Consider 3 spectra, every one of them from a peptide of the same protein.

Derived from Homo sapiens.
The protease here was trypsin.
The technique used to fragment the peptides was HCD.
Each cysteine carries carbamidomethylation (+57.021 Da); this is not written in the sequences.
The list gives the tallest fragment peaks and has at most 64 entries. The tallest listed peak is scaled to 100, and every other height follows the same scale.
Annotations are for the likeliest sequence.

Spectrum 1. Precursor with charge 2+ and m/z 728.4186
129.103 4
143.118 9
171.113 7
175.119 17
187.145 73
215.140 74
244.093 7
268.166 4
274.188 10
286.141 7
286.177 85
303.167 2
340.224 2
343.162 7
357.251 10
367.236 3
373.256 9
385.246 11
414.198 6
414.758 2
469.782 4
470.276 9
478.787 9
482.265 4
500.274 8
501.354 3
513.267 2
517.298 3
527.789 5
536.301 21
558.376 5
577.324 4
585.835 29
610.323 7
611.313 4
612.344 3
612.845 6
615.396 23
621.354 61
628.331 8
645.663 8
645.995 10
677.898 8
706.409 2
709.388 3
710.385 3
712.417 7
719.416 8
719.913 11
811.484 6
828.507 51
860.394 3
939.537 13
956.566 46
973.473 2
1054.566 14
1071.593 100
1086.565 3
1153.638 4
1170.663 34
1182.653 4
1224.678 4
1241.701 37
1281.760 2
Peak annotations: 175.119 -> y1 +R; 274.188 -> y2 +V; 373.256 -> y3 +V; 501.354 -> y4 +K; 558.376 -> y5 +G; 615.396 -> y6 +G; 828.507 -> y8 +VN; 414.758 -> y8²⁺; 956.566 -> y9 +Q; 478.787 -> y9²⁺; 1071.593 -> y10 +D; 536.301 -> y10²⁺; 1170.663 -> y11 +V; 585.835 -> y11²⁺; 1241.701 -> y12 +A; 621.354 -> y12²⁺; 677.898 -> y13²⁺ +L; 215.140 -> b2 +TL; 286.177 -> b3 +A; 385.246 -> b4 +V; 500.274 -> b5 +D; 628.331 -> b6 +Q; 1182.653 -> b12; 712.417 -> y7-NH3; 811.484 -> y8-NH3; 939.537 -> y9-NH3; 470.276 -> y9-NH3²⁺; 1054.566 -> y10-NH3; 527.789 -> y10-NH3²⁺; 1153.638 -> y11-NH3; 577.324 -> y11-NH3²⁺; 1224.678 -> y12-NH3; 612.344 -> y12-H2O²⁺; 612.845 -> y12-NH3²⁺; 268.166 -> b3-H2O; 367.236 -> b4-H2O; 482.265 -> b5-H2O; 610.323 -> b6-H2O; 709.388 -> b7-H2O; 187.145 -> a2; 357.251 -> a4; 719.416 -> prec-H2O²⁺; 719.913 -> prec-NH3²⁺; 143.118 -> int AV-CO; 171.113 -> int AV; 244.093 -> int DQ; 286.141 -> int AVD; 343.162 -> int VDQ; 414.198 -> int AVDQ
Sequence: TLAVDQVNGGKVVR - 0.99

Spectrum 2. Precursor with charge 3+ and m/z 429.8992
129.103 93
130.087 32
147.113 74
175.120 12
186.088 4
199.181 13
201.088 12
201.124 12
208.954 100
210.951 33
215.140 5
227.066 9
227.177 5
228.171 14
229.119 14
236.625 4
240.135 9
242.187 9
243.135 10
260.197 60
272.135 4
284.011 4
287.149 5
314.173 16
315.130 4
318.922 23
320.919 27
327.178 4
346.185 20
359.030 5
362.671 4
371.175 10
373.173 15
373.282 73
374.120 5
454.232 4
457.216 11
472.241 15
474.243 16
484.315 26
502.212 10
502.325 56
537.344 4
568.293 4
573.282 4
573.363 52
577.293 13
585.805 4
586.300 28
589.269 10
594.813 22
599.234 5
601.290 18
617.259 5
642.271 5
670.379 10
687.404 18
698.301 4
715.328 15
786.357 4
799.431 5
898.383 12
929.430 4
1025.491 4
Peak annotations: 147.113 -> y1 +K; 260.197 -> y2 +L; 373.282 -> y3 +L; 502.325 -> y4 +E; 573.363 -> y5 +A; 687.404 -> y6 +N; 594.813 -> y10²⁺; 228.171 -> b2 +VK; 472.241 -> b4 +EN(+0.98); 236.625 -> b4²⁺; 601.290 -> b5 +E; 715.328 -> b6 +N; 129.103 -> y1-H2O; 130.087 -> y1-NH3; 242.187 -> y2-H2O; 484.315 -> y4-H2O; 670.379 -> y6-NH3; 585.805 -> y10-H2O²⁺; 586.300 -> y10-NH3²⁺; 454.232 -> b4-H2O; 698.301 -> b6-NH3; 898.383 -> b8-NH3; 186.088 -> int NA; 199.181 -> int LL-CO; 201.088 -> int AE; 215.140 -> int EL-CO; 227.177 -> int LL; 243.135 -> int EL; 314.173 -> int AEL; 315.130 -> int ENA; 373.173 -> int KEN(+0.98); 374.120 -> int EN(+0.98)E; 502.212 -> int KEN(+0.98)E
Sequence: VKEN(+0.98)ENAELLK - 0.99

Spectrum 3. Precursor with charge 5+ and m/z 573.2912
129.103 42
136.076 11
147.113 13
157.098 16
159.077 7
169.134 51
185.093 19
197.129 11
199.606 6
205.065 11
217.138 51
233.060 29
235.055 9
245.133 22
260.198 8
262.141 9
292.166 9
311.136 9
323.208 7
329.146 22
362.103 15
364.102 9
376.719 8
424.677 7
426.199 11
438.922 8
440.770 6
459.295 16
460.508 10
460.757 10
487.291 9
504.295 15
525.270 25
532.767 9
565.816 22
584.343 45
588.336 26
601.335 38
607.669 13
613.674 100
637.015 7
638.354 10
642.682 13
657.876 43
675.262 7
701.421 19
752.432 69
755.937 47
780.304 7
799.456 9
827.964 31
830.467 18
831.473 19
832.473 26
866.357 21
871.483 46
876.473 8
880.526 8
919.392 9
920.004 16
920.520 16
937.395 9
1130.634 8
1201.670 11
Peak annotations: 147.113 -> y1 +K; 262.141 -> y2 +D; 487.291 -> y4 +PK; 584.343 -> y5 +P; 752.432 -> y7 +PA; 376.719 -> y7²⁺; 880.526 -> y8 +K; 440.770 -> y8²⁺; 1130.634 -> y10 +SY; 565.816 -> y10²⁺; 1201.670 -> y11 +A; 601.335 -> y11²⁺; 657.876 -> y12²⁺ +L; 438.922 -> y12³⁺; 755.937 -> y14²⁺ +PV; 504.295 -> y14³⁺; 799.456 -> y15²⁺ +S; 827.964 -> y16²⁺ +G; 871.483 -> y17²⁺ +S; 920.004 -> y18²⁺ +P; 613.674 -> y18³⁺; 642.682 -> y19³⁺ +S; 245.133 -> b2 +LM; 866.357 -> b9; 937.395 -> b10 +A; 129.103 -> y1-H2O; 638.354 -> y6-NH3; 919.392 -> b10-H2O; 217.138 -> a2; 157.098 -> int SP-CO; 159.077 -> int GT; 169.134 -> int PV-CO; 185.093 -> int SP; 197.129 -> int PV; 292.166 -> int YK; 323.208 -> int PPK; 329.146 -> int SPSG; 426.199 -> int PSGSP; 525.270 -> int PSGSPV; 136.076 -> imm. Y
Sequence: LMSSSGTSDASPSGSPVLASYKPAPPKDK - 0.99

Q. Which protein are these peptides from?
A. Coiled-coil domain-containing protein 92 (CCDC92, Q53HC0).

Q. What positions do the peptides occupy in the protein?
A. VKENENAELLK (97-107), LMSSSGTSDASPSGSPVLASYKPAPPKDK (169-197), TLAVDQVNGGKVVR (309-322).

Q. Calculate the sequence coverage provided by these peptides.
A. 54 of 331 residues covered (16%).